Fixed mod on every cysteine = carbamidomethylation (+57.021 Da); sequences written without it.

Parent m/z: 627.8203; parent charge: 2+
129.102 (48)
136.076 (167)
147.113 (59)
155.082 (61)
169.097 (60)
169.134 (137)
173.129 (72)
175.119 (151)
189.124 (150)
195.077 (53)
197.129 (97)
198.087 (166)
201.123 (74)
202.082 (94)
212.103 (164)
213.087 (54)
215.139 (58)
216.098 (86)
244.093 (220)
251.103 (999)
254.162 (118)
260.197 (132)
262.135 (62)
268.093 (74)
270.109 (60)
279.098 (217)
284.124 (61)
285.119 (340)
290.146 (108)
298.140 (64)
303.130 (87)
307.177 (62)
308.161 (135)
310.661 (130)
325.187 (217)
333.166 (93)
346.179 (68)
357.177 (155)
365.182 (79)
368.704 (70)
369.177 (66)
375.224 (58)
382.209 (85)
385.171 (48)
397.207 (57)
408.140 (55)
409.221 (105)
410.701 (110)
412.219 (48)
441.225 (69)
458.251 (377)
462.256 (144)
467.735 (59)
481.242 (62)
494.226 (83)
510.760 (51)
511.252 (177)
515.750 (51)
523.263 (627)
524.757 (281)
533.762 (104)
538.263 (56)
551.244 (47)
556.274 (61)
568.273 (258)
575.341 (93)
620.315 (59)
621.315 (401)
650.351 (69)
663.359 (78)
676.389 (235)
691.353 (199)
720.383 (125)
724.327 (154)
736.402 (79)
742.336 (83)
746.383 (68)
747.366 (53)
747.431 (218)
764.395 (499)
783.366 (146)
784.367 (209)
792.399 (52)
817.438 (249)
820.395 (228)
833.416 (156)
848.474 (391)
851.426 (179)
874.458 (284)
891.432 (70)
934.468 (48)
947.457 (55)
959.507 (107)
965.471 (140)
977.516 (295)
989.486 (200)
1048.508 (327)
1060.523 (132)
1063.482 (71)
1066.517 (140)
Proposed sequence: NPLGEGPVSNTVA
Probability: 99%
Could also be: none
Modifications: none; Formula: C53H87N15O20; Calculated monoisotopic mass: 1253.6252 Da; Intensity explained: 29%; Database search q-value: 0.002; Measured neutral mass: 1253.626 Da; Termini: one end was not made by the enzyme
Marked peaks:
y2	189.12
b2-NH3	195.08
b2	212.10
internal-GEG	244.09
internal-EGP	284.12
internal-SNT-H2O	285.12
internal-SNT	303.13
b3-H2O	307.18
b3-NH3	308.16
b3	325.19
internal-LGEG	357.18
b4-NH3	365.18
b4	382.21
internal-PLGE	397.21
b5-NH3	494.23
b5	511.25
b6-NH3	551.24
b6	568.27
a8	736.40
b8-H2O	746.38
b8-NH3	747.37
b8	764.40
b9-H2O	833.42
b9	851.43
b10-H2O	947.46
b10	965.47
b11-H2O	1048.51
b11	1066.52

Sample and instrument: The origin of the sample is Homo sapiens. The sample: material: intervertebral disc; extract: 4M guanidine hydrochloride extract, tryptic peptides; fraction: high pH reversed-phase fraction 2. Enzyme: trypsin. Run on Orbitrap Fusion Lumos, fragmented with HCD.